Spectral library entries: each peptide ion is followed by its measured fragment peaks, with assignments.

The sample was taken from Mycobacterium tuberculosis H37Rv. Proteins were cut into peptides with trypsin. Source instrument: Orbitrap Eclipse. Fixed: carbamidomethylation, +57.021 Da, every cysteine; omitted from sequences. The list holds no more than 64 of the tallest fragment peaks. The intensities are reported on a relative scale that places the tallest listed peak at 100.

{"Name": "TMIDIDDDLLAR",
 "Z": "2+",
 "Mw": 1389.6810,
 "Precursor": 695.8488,
 "moz": [120.0811, 133.0429, 136.0756, 157.0971, 158.0923, 159.1125, 175.1191, 181.0974, 181.6554, 183.1494, 186.0873, 198.0874, 201.1238, 205.1008, 211.1440, 215.1148, 215.1385, 223.1079, 230.1147, 232.1404, 233.0960, 272.1714, 282.1818, 299.1360, 313.7038, 330.1914, 345.2254, 347.6877, 371.1754, 393.7188, 416.2630, 472.3256, 494.2460, 522.2432, 529.3474, 587.3519, 609.3668, 623.2905, 626.4008, 678.3305, 687.3214, 702.3788, 704.3503, 722.3612, 769.4061, 770.3799, 786.4319, 803.4218, 817.4088, 821.4292, 830.4722, 904.4647, 922.4763, 929.5274, 930.4930, 949.4941, 1036.5253, 1045.5175, 1050.5295, 1119.5588, 1137.5717, 1158.6019, 1164.5765, 1265.6161],
 "intensity": [5.5, 7.7, 20.9, 22.1, 3.7, 4.1, 15.7, 5.2, 6.4, 7.2, 5.1, 4.1, 5.5, 30.3, 4.2, 3.4, 3.4, 4.1, 6.2, 5.4, 15.4, 4.8, 8.8, 6.6, 5.7, 11.9, 8.3, 3.6, 5.1, 5.1, 15.7, 9.2, 4.0, 6.4, 11.0, 8.2, 3.6, 15.4, 100.0, 6.6, 4.5, 13.0, 15.8, 19.3, 4.4, 10.4, 48.7, 5.0, 21.8, 23.6, 3.7, 11.3, 6.5, 4.6, 21.3, 21.8, 26.9, 39.0, 4.5, 10.2, 4.4, 26.5, 6.1, 3.9],
 "annotation": ["", "", "", "", "y1-NH3", "", "y1", "", "", "", "", "", "", "a2", "", "", "", "", "", "", "b2", "", "", "", "", "", "", "", "", "", "", "y4", "", "", "", "y5", "", "", "", "", "", "y6", "", "", "", "", "", "", "y7", "", "", "", "", "", "y8", "", "", "y9", "", "", "", "y10", "", ""]}
Match confidence: 0.99

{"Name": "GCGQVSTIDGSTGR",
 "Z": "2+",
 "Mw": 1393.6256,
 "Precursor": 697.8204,
 "moz": [130.9450, 137.4042, 140.0709, 150.0546, 175.1181, 178.0485, 181.6637, 184.0049, 184.0717, 186.0869, 195.0775, 201.0315, 218.0591, 285.1498, 286.1641, 292.1062, 330.1916, 330.2263, 346.1165, 348.2011, 368.1005, 373.2337, 391.2460, 403.1408, 428.4278, 433.1354, 457.2550, 477.2431, 499.2727, 502.2099, 517.2776, 535.2874, 553.2974, 592.2706, 633.3177, 661.3214, 670.2780, 679.3265, 680.3275, 705.3554, 806.4081, 857.4157, 891.4410, 893.4372, 992.5051, 1160.5417, 1177.5928],
 "intensity": [2.4, 2.9, 3.6, 4.3, 3.1, 3.7, 5.6, 2.8, 7.0, 5.4, 3.8, 4.7, 15.9, 3.4, 5.1, 7.8, 100.0, 2.3, 3.6, 5.6, 4.8, 4.9, 10.8, 8.8, 3.9, 4.8, 19.9, 20.0, 6.5, 9.3, 14.7, 33.1, 6.0, 19.9, 3.8, 5.7, 5.0, 20.2, 22.3, 16.6, 23.6, 4.9, 7.8, 86.8, 36.0, 4.4, 16.6],
 "annotation": ["", "", "", "", "y1", "", "", "", "", "internal GQ", "", "", "b2", "", "", "", "", "", "internal CGQ", "", "", "", "", "b4", "", "", "", "y5", "", "b5", "", "", "", "y6", "", "", "", "", "", "y7", "y8", "", "", "y9", "y10", "", "y12"]}
Match confidence: 0.99

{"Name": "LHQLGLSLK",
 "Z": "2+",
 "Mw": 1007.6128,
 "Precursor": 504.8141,
 "moz": [110.0713, 120.0811, 127.0755, 129.1021, 130.0861, 133.0648, 133.0861, 136.0760, 142.0867, 147.1130, 157.0971, 158.0811, 160.0969, 166.0614, 173.1283, 175.1191, 197.1286, 201.0873, 201.1229, 202.0713, 204.1235, 219.0980, 223.1559, 234.1239, 237.0871, 245.1139, 251.1506, 260.1975, 266.1255, 273.1094, 286.1656, 304.1755, 317.1352, 330.1918, 347.2251, 361.1601, 373.2339, 379.2098, 391.2449, 400.9840, 401.2291, 415.2444, 419.2400, 430.7530, 448.2726, 452.1937, 459.2362, 460.2194, 470.2011, 477.2451, 487.2320, 517.3353, 549.3175, 601.3063, 618.3347, 630.4182, 731.4133, 738.3609, 740.4655, 741.4518, 749.4299, 758.4769, 802.3593, 922.4808],
 "intensity": [4.9, 2.1, 3.1, 4.1, 2.7, 1.4, 4.8, 1.5, 1.3, 4.0, 1.6, 1.3, 1.6, 3.3, 1.6, 3.0, 1.8, 29.4, 1.6, 23.9, 1.5, 3.5, 4.0, 4.7, 2.1, 3.0, 12.5, 1.7, 1.5, 1.5, 7.8, 2.4, 9.2, 100.0, 3.6, 2.0, 1.4, 3.5, 4.7, 1.5, 20.1, 5.3, 4.3, 2.1, 11.0, 1.3, 2.9, 5.3, 1.3, 23.7, 15.2, 3.0, 1.7, 1.7, 1.7, 4.8, 1.3, 2.2, 2.5, 6.6, 1.5, 7.6, 1.3, 1.2],
 "annotation": ["immonium H", "", "", "y1-H2O", "y1-NH3", "", "", "", "", "y1", "", "", "", "", "", "", "", "", "", "", "", "", "a2", "", "", "", "b2", "y2", "", "", "", "", "", "", "", "", "", "b3", "", "", "", "", "", "", "y8^2", "", "", "", "", "", "", "y5", "b5", "", "", "y6", "", "", "y7-H2O", "y7-NH3", "b7", "y7", "", ""]}
Match confidence: 0.99

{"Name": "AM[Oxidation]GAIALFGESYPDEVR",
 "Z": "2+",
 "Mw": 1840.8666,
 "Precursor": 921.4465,
 "moz": [138.0551, 155.0816, 170.0924, 175.1192, 181.6613, 205.0644, 218.0962, 219.0799, 226.1190, 227.1032, 242.1515, 246.0914, 262.0869, 274.1880, 276.1021, 313.1884, 319.1440, 326.1733, 330.1920, 341.1472, 342.1384, 347.1399, 359.1756, 396.2244, 403.2318, 415.2027, 418.1756, 432.2292, 460.2239, 467.2618, 484.2541, 501.2798, 503.2713, 531.2641, 598.2800, 615.3116, 681.3707, 683.3501, 738.3919, 745.3716, 747.3522, 778.3738, 786.3934, 802.3873, 853.4202, 858.4218, 865.4091, 954.4662, 1025.5035, 1051.4712, 1096.5428, 1097.5449, 1107.5242, 1160.5177, 1177.5046, 1195.5903, 1196.6086, 1198.5417, 1203.5927, 1204.5935, 1291.5898, 1311.6251, 1382.6605, 1383.6643],
 "intensity": [29.3, 17.4, 18.6, 45.1, 15.6, 16.0, 25.2, 21.2, 14.2, 16.6, 13.3, 27.5, 15.1, 35.8, 76.7, 13.8, 29.8, 15.8, 47.2, 50.1, 15.5, 55.6, 27.1, 16.2, 44.1, 13.3, 16.1, 18.6, 22.0, 20.1, 25.6, 60.9, 12.9, 16.1, 21.7, 38.1, 16.9, 19.8, 100.0, 15.4, 20.8, 18.4, 46.5, 31.5, 13.3, 13.5, 29.1, 27.2, 24.4, 76.1, 19.6, 22.6, 13.1, 17.0, 26.1, 15.0, 18.0, 86.6, 25.7, 48.0, 15.3, 51.3, 50.0, 51.2],
 "annotation": ["", "b2-CH4SO", "", "y1", "", "", "", "b2", "", "", "internal GAI", "", "", "y2", "b3", "internal GAIA", "a4", "", "", "", "", "b4", "", "b5-CH4SO", "y3", "", "", "a5", "b5", "b6-CH4SO", "", "", "", "b6", "y5-NH3", "y5", "", "", "", "", "", "y6", "", "", "", "", "y7", "", "", "y9", "", "", "", "", "", "", "", "y10", "", "", "", "y11", "y12", "y12 13C"]}
Match confidence: 0.90